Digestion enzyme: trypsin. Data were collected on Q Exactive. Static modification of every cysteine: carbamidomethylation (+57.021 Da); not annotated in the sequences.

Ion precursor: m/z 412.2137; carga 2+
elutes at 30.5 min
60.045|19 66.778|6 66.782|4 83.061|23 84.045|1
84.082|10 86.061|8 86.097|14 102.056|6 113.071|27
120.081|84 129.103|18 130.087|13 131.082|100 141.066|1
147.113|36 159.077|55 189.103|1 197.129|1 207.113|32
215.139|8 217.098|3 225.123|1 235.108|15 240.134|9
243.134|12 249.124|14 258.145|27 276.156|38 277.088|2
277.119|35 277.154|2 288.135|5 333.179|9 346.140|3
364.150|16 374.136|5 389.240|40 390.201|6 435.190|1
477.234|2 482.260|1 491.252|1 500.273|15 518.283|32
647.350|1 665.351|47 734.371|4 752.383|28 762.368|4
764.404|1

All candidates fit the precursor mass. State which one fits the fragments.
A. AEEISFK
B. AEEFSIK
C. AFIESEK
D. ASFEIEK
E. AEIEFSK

Final answer: D, ASFEIEK.

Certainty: 0.99
Assigned peaks:
  147.113 y1
  276.156 y2
  389.240 y3
  518.283 y4
  665.351 y5
  333.179 y5++
  752.383 y6
  159.077 b2
  435.190 b4
  129.103 y1-H2O
  130.087 y1-NH3
  258.145 y2-H2O
  500.273 y4-H2O
  734.371 y6-H2O
  141.066 b2-H2O
  288.135 b3-H2O
  131.082 a2
  207.113 SF-CO internal
  215.139 EI-CO internal
  217.098 SF-H2O internal
  225.123 EI-H2O internal
  235.108 SF internal
  243.134 EI internal
  249.124 FE-CO internal
  277.119 FE internal
  346.140 SFE-H2O internal
  364.150 SFE internal
  390.201 FEI internal
  477.234 SFEI internal
  60.045 Imm-S
  84.045 Imm-E-H2O
  84.082 Imm-K-NH3
  86.097 Imm-L/I
  102.056 Imm-E
  120.081 Imm-F